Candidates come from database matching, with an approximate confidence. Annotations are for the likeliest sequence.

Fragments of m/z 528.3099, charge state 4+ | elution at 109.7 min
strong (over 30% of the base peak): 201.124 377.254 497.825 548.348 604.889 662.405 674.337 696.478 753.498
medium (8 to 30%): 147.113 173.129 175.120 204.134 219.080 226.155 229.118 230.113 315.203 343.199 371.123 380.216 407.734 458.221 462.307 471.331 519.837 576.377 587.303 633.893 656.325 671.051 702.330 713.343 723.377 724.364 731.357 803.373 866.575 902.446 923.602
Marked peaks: y1 = 147.113; y4 = 471.331; y6 = 753.498; y6++ = 377.254; y7 = 866.575; y8 = 923.602; y8++ = 462.307; y9++ = 497.825; y10++ = 548.348; y11++ = 604.889; y12++ = 662.405; y18+++ = 671.051; b2 = 201.124; b5 = 587.303; b6 = 674.337; b8 = 902.446; b6-H2O = 656.325; a2 = 173.129; ID internal = 229.118; TAG internal = 230.113; LTAG internal = 343.199
Possible sequences:
1. VTKEESIDLTAGIPK[Carbamidomethyl]PVKK (likely, 70%)
Precursor neutral mass: 2109.210 Da

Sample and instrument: The sample: organism: Synechococcus; treatment: cyanophage infection. Digested with trypsin. Recorded with HCD fragmentation (instrument: Q Exactive).